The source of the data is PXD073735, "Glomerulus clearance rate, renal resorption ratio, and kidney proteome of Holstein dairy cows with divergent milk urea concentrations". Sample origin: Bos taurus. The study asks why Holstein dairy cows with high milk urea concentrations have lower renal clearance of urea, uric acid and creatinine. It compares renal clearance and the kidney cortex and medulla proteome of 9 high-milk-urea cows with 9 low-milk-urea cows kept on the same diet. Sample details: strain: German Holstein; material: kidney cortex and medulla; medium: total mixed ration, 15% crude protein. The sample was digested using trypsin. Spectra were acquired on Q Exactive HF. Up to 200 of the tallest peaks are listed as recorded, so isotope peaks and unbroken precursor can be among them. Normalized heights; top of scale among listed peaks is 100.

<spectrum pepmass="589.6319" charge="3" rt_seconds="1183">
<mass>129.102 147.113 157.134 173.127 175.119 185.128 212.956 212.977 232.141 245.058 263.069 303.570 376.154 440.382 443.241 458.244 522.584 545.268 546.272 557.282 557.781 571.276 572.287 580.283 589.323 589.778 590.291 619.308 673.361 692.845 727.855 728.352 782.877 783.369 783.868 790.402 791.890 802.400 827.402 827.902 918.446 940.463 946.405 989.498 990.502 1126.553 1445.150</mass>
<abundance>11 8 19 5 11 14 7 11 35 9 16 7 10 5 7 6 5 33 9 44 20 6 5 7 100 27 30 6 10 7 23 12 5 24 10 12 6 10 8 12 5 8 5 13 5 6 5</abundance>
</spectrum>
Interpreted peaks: 175.119 [y1], 790.402 [y7], 918.446 [y8], 989.498 [y9], 1126.553 [y10], 727.855 [y13++], 791.890 [y14++], 827.402 [y15++], 185.128 [b2], 572.287 [y5-H2O], 619.308 [y11-NH3++], 782.877 [y14-H2O++], 783.369 [y14-NH3++], 157.134 [a2], 728.352 [y13++ M+1], 783.868 [y14-NH3++ M+1], 827.902 [y15++ M+1], 990.502 [y9 M+1]
Peptide: LAQAEQHAQSLQEASR
Confidence in the match: very strong
Monoisotopic mass: 1765.8707 Da; Mass error: +1.8 ppm; Share of listed intensity explained: 30%; Bond coverage: 8 of 15; Source protein: FYVE and coiled-coil domain autophagy adaptor 1 (FYCO1, A0AAA9SH98); Protein positions: 962-977; Protein's organism: Bos taurus; Order not shown by the fragments: A4-Q6, S10-S15